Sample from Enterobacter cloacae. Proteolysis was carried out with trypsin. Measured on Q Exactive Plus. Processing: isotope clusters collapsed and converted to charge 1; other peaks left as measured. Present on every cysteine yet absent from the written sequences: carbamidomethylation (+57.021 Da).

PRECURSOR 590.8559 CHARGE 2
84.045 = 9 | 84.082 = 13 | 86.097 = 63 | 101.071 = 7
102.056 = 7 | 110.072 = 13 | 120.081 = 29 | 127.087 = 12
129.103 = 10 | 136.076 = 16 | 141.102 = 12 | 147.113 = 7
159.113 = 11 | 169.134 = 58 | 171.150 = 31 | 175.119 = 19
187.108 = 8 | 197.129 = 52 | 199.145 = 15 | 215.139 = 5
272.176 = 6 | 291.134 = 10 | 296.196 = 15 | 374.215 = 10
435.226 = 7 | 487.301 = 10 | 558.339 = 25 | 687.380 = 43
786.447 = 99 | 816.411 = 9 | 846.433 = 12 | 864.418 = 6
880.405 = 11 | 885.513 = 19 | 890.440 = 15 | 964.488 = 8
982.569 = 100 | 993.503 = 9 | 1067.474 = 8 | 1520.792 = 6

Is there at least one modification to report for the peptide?
None.

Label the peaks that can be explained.
E-H2O immonium: 84.045
L/I immonium: 86.097
Q immonium: 101.071
E immonium: 102.056
int VP-CO: 169.134
a2+: 171.150
y1+: 175.119
int VP: 197.129
b2+: 199.145
b3+: 296.196
y3+: 374.215
y4+: 487.301
y5+: 558.339
y6+: 687.380
y7+: 786.447
y8+: 885.513
y9+: 982.569

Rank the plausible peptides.
VVPVVEAIAQR - firm, 99%